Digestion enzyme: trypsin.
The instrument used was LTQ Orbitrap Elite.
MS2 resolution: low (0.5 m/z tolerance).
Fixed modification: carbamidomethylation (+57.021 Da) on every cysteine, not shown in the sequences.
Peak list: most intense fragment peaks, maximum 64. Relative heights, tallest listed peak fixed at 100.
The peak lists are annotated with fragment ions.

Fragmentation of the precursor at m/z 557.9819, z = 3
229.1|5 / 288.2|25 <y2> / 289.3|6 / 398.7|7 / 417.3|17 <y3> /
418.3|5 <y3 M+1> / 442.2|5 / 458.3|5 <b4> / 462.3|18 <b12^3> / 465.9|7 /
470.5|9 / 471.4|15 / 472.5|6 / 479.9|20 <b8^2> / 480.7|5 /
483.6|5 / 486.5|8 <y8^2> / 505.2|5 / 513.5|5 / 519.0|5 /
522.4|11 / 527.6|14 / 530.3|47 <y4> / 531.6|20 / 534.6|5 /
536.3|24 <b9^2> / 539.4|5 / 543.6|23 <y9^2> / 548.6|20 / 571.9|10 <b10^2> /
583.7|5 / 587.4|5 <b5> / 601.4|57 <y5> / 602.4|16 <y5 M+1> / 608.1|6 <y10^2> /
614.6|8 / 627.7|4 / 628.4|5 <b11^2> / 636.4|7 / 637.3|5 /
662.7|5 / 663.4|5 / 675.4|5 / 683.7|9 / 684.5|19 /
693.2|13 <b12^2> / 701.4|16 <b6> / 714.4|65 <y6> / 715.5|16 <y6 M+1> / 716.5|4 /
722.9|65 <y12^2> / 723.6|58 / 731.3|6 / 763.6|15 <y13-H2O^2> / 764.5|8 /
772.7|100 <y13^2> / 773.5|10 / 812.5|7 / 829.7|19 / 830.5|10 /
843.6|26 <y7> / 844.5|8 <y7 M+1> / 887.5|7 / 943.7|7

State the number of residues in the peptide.
14 residues in total.

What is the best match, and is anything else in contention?
KVTEENKELAIELR, 99%